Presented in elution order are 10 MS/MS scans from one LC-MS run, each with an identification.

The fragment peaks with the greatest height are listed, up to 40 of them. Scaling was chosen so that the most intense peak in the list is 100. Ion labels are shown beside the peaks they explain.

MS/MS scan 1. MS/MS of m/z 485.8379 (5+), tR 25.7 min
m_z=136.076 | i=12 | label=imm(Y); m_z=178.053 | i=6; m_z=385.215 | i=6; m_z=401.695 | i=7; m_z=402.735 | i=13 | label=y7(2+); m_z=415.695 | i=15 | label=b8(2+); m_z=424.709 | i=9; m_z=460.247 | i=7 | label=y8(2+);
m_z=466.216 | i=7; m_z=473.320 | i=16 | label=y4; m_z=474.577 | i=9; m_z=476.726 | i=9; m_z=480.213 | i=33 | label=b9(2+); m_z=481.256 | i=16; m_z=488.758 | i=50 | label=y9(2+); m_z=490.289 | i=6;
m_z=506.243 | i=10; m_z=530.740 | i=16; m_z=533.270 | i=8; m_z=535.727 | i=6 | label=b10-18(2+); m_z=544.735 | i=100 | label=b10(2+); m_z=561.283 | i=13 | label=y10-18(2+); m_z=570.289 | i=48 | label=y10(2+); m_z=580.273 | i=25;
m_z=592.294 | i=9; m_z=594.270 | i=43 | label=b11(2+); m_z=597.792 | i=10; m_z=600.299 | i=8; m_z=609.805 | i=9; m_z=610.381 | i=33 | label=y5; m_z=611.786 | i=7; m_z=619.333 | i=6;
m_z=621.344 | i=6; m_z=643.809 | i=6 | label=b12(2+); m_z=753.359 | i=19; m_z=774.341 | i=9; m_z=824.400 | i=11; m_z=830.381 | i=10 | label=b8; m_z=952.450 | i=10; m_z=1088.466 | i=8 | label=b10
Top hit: GGAEKYSHEEVVYGDGHHGLRK, 90%

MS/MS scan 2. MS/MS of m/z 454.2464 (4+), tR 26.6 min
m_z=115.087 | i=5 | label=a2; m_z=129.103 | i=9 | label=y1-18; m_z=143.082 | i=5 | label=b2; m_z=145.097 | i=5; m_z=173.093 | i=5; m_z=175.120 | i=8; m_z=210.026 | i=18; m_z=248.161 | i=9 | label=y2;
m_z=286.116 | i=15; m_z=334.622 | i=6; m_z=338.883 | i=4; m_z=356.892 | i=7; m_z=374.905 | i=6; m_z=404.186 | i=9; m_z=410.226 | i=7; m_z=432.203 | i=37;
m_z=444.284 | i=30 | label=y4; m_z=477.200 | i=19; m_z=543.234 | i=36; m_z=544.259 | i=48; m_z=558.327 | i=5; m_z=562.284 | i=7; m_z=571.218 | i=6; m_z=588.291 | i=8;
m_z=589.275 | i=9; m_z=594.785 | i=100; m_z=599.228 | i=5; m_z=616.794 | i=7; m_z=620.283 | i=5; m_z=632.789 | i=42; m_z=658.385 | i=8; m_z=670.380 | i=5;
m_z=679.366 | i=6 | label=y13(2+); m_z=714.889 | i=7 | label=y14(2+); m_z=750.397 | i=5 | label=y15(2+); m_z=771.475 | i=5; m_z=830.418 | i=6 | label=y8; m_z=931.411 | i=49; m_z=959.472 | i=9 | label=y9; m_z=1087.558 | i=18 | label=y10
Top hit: AATAAAAAKKEAEADPVTK, 99%

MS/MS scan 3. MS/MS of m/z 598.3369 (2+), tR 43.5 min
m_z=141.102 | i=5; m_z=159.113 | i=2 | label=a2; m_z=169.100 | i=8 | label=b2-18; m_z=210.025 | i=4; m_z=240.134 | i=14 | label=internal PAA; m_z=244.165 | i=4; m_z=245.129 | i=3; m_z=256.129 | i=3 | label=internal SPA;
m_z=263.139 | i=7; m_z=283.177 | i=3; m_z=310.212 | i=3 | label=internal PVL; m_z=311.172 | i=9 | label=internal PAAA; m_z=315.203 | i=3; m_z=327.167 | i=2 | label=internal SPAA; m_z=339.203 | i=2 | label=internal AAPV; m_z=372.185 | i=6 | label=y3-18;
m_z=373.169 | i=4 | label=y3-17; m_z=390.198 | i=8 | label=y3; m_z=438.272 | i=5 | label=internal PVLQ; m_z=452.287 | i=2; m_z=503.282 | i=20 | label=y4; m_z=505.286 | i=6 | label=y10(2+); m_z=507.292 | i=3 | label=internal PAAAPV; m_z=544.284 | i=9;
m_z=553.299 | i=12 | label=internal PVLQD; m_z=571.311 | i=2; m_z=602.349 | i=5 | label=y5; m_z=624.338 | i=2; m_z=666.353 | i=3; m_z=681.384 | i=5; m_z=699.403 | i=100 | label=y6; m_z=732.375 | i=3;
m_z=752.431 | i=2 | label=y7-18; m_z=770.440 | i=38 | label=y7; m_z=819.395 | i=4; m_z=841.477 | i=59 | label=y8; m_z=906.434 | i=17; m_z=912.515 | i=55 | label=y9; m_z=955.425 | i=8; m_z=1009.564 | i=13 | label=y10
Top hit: VSPAAAPVLQDK, 99%

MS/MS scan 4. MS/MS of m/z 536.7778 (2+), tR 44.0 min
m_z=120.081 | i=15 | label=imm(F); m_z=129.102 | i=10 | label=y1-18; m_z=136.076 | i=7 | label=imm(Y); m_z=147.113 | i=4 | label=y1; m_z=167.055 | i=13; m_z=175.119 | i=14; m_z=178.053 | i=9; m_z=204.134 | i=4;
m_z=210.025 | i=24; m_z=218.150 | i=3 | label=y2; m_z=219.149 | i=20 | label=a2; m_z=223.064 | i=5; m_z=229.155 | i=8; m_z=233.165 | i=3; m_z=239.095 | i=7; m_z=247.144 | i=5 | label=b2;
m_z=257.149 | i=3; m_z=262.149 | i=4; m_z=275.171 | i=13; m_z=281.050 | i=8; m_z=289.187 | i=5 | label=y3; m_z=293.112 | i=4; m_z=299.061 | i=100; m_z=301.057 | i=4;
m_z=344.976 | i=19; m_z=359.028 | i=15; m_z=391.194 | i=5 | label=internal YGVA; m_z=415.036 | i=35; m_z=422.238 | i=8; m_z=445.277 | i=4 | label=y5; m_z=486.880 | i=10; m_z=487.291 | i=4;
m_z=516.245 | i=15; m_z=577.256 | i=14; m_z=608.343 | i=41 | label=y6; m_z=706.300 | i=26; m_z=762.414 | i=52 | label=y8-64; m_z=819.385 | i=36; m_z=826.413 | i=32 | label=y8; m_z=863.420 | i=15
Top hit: FVAM(ox)YGVAAK, 99%

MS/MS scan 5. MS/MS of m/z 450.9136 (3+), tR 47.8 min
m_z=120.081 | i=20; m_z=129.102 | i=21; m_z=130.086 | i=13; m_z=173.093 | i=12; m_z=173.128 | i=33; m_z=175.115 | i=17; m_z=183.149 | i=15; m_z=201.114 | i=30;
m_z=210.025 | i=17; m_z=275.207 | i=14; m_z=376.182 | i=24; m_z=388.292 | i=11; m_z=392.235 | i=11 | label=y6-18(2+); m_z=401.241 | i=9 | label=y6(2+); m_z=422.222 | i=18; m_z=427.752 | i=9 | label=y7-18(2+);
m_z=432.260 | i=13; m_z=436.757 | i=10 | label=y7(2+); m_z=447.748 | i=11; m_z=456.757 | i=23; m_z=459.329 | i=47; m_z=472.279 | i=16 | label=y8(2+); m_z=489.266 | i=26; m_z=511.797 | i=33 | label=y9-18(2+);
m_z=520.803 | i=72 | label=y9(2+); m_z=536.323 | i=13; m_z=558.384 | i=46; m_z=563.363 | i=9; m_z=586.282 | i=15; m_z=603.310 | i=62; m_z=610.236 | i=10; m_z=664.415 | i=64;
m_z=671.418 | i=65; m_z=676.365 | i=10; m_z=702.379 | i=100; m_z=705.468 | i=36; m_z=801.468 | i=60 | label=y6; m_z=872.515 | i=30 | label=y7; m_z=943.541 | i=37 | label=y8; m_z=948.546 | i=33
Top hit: (pyro)-QAQPAAQTQRLR, 90%

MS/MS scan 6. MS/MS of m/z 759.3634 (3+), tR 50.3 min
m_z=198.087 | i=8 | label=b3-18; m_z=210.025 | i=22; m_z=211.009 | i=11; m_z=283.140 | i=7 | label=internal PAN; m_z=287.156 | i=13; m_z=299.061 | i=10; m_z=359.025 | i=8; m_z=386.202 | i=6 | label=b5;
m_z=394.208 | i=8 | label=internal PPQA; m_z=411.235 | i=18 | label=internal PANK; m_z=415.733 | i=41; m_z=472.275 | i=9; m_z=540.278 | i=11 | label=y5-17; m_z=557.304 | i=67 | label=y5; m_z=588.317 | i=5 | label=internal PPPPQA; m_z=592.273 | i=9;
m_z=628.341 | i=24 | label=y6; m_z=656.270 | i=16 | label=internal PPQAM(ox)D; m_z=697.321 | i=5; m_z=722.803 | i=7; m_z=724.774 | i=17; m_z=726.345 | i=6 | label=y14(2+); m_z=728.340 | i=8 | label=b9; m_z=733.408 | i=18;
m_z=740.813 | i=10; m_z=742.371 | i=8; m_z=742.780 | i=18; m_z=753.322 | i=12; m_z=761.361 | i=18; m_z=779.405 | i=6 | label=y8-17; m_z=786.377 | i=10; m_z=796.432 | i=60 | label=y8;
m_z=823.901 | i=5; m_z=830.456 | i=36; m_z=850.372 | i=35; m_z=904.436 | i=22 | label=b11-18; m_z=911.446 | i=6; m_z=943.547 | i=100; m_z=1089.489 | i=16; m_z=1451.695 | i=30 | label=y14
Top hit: GSAVAMGGPPPPQAM(ox)DPAAPANKQ, 90%

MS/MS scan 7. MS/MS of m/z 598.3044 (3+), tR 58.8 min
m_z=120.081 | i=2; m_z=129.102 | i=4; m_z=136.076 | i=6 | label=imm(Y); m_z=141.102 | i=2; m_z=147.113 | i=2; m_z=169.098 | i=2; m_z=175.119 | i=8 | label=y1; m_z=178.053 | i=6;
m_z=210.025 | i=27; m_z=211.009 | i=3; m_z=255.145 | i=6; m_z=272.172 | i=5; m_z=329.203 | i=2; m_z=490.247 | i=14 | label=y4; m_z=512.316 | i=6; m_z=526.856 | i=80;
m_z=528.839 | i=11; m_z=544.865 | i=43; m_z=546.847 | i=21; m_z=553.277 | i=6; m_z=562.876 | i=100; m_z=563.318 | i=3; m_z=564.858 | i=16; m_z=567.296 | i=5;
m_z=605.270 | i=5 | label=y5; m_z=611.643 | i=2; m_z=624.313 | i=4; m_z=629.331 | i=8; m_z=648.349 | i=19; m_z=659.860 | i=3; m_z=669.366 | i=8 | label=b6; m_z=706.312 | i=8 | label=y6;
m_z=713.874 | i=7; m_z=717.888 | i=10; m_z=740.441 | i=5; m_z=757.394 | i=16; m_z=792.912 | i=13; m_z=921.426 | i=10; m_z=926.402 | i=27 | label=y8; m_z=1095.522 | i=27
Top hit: TPNRVTVVGYTDMPSR, 85%

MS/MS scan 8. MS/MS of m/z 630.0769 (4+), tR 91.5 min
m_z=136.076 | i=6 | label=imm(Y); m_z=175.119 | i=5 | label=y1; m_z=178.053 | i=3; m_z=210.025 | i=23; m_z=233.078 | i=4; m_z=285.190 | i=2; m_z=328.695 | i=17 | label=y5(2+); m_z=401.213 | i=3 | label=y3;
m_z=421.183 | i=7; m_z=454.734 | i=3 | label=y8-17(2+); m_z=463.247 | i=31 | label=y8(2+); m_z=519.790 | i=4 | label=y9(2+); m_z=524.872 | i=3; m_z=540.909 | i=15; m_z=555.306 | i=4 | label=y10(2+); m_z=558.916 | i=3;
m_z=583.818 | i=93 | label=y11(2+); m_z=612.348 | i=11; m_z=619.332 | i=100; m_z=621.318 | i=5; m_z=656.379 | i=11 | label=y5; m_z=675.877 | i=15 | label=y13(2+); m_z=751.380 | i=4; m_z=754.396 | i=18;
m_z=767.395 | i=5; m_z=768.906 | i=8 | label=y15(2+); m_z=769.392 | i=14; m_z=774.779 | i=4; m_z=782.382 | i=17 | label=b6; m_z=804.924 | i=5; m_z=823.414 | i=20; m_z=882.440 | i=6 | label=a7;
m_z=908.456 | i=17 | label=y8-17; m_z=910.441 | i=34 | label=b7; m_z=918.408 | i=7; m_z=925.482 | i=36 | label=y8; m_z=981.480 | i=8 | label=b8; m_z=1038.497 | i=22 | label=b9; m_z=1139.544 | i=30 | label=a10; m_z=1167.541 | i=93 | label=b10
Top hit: FRDTVYQAGEIAGAIPGDVRPER, 99%

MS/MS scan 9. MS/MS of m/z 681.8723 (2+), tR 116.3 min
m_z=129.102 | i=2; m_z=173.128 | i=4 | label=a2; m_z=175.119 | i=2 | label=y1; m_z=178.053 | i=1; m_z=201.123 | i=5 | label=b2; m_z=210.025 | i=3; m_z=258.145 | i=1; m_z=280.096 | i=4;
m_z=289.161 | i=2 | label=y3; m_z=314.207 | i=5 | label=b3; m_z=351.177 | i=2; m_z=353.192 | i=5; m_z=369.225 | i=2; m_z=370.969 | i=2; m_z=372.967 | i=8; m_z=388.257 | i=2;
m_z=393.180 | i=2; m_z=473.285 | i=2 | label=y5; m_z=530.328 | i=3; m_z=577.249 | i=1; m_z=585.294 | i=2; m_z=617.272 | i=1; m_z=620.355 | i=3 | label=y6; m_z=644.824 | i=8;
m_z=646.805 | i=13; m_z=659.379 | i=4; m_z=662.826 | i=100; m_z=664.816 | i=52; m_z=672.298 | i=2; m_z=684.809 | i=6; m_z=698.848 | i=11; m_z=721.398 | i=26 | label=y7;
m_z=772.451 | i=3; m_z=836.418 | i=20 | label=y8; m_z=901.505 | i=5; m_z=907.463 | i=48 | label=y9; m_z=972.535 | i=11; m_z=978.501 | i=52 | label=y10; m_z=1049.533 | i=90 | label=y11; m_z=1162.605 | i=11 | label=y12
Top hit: SLIAAADTFALGGR, 99%

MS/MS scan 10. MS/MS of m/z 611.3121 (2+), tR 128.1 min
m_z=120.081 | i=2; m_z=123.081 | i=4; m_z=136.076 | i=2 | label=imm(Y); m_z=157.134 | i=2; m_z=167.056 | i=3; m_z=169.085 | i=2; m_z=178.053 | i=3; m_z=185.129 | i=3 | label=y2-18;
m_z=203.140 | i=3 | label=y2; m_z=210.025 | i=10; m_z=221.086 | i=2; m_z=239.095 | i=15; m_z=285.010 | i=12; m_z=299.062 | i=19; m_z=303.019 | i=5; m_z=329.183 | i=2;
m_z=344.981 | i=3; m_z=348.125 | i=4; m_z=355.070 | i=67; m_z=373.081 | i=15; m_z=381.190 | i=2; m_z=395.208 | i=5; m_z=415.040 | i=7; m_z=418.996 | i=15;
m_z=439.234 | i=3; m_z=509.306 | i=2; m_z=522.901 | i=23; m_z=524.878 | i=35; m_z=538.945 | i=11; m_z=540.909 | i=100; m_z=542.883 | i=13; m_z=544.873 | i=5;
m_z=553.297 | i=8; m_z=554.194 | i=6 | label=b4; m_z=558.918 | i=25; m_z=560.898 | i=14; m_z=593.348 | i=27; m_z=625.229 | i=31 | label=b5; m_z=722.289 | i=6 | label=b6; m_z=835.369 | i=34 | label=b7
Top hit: NYM(ox)EAPLLALA, 90%

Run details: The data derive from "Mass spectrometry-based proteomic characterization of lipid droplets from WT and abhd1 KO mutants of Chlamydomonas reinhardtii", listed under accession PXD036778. The sample was prepared from Chlamydomonas reinhardtii. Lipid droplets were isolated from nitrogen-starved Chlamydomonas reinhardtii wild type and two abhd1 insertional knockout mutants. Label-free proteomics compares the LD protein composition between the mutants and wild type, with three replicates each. The sample: material: isolated lipid droplets; treatment: nitrogen starvation; genotype: abhd1-1 knockout. Cleaved with trypsin. Data acquired on Q Exactive HF.